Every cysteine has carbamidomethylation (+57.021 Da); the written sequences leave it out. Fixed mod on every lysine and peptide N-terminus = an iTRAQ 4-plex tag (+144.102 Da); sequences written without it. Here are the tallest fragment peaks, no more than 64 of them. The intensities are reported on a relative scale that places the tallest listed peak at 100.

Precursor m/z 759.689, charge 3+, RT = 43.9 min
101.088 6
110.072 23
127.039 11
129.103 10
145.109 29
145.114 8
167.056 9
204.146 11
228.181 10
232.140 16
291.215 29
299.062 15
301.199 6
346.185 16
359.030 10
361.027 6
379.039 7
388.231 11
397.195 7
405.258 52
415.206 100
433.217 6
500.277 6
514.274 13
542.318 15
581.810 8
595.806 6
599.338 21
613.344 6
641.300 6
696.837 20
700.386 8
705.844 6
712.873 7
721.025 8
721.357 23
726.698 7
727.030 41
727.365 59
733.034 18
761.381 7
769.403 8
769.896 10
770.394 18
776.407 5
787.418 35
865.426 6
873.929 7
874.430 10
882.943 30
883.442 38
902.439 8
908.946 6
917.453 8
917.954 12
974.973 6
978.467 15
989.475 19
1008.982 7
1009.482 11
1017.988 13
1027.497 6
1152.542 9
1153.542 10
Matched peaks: immonium H 110.072, tag ion 145.109, a1+ 204.146, b1+ 232.140, y1+ 291.215, b2+ 346.185, y2-NH3+ 388.231, y2+ 405.258, b3-H3PO4+ 415.206, b7-H3PO4++ 514.274, y3+ 542.318, b8-H3PO4++ 595.806, y4+ 599.338, PENK internal 613.344, b5-H3PO4+ 641.300, b10-H3PO4++ 696.837, y5+ 700.386, y10++ 712.873, precursor-H3PO4+++ 727.030, precursor-H3PO4+++ isotope 727.365, y11-NH3++ 761.381, y6-H2O+ 769.403, y11++ 769.896, y6-NH3+ 770.394, PENKY internal 776.407, y6+ 787.418, y13-H2O++ 873.929, y13-NH3++ 874.430, y13++ 882.943, y13++ isotope 883.442, y7+ 902.439, y14-H3PO4++ 917.453, y14-H3PO4++ isotope 917.954, y8+ 989.475, y9+ 1152.542, y9+ isotope 1153.542
Candidate sequences:
1. SNS(ph)PENKYSDSTGHNK, confident
Calculated monoisotopic mass: 2276.0436 Da
Share of listed intensity explained: 74%
Bonds covered: 14 of 15
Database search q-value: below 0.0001
Protein match: WW domain-containing adapter protein with coiled-coil (Wac, Q924H7)
Protein's organism: Mus musculus
Neutral mass: 2276.045 Da

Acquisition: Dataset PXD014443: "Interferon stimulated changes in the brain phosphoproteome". Sample organism: Mus musculus. Conditions of this sample: material: primary astrocytes; extract: singly phosphorylated peptides; fraction: 2. Cleaved with trypsin. Acquisition was done on Q Exactive.